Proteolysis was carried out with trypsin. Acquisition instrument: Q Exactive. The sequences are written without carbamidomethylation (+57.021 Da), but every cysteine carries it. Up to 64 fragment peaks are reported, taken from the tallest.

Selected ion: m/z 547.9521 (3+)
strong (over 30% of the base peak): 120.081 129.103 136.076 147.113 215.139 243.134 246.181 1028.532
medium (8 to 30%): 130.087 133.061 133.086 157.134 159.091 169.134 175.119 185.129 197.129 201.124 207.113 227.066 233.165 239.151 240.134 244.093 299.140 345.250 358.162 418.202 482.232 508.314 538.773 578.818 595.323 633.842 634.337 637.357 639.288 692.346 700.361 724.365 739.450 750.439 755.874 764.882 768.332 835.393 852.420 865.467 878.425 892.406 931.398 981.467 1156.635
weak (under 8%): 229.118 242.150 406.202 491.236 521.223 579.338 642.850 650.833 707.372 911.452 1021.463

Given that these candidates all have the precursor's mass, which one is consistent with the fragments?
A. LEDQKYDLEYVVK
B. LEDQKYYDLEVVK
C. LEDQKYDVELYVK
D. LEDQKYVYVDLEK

The answer is A. Matched b and y fragment ions: 16 for A, 12 for B, 13 for C and 10 for D.

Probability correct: 99%
Annotated peaks: y1-H2O+ 129.103, y1-NH3+ 130.087, immonium Y 136.076, y1+ 147.113, int DL-CO 201.124, a2+ 215.139, int DL 229.118, b2+ 243.134, int DQ 244.093, y2+ 246.181, y3+ 345.250, b3+ 358.162, y4+ 508.314, int YDLE 521.223, y9++ 578.818, y10-H2O++ 633.842, y10-NH3++ 634.337, y5+ 637.357, y10++ 642.850, y11++ 700.361, y6+ 750.439, y12-H2O++ 755.874, y12++ 764.882, y7+ 865.467, b7+ 892.406, y8+ 1028.532, y9+ 1156.635